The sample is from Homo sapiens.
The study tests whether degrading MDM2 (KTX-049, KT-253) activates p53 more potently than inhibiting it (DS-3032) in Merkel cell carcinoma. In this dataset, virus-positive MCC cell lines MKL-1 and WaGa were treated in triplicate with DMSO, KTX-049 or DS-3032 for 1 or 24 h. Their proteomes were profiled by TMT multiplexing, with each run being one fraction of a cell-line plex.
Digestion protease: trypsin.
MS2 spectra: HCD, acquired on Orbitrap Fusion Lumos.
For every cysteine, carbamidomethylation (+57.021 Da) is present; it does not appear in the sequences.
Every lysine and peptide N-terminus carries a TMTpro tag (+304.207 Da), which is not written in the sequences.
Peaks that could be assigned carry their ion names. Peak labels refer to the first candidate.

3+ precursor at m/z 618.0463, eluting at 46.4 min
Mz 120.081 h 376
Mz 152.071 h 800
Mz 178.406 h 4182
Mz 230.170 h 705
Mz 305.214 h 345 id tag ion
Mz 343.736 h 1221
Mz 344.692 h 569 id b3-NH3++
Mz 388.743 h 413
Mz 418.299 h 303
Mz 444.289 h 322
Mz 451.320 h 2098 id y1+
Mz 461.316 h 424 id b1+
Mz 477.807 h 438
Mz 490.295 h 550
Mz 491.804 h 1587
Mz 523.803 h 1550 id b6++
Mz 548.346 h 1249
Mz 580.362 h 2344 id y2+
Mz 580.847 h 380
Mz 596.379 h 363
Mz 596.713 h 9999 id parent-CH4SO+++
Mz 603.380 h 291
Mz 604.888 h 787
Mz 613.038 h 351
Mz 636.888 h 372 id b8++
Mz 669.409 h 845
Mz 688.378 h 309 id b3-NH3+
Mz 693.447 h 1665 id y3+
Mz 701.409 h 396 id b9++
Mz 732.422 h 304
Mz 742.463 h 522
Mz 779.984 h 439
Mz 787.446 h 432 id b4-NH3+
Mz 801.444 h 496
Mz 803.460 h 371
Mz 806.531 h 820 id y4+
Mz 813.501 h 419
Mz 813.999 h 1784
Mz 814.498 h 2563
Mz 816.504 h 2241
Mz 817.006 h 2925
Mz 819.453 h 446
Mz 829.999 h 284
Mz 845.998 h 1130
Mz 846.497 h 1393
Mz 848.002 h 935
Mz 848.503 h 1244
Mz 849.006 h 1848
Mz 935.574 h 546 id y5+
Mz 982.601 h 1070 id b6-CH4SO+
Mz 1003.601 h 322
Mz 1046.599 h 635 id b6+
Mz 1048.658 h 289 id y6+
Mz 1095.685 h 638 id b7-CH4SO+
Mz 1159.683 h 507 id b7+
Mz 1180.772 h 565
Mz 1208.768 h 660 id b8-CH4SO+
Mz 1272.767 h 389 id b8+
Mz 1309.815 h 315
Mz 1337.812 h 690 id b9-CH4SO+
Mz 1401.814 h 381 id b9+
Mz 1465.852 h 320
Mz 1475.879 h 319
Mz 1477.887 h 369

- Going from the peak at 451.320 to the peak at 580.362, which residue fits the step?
  The step is 129.042; glutamate (E) has residue mass 129.043 and matches it.

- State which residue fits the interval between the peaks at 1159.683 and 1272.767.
  Gap: 113.084 | Match: leucine or isoleucine (L/I) | Residue mass: 113.084

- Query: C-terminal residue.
  The residue is lysine (K).

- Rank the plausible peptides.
  * RPM(+15.99)VIEIIEK: 99%

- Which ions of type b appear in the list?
  b1, b6, b7, b8 and b9.

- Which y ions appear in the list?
  y1, y2, y3, y4, y5 and y6.

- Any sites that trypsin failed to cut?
  No missed cleavages.

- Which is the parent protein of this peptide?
  Complex I assembly factor TMEM126B, mitochondrial (TMEM126B, Q8IUX1), residues 50 to 59.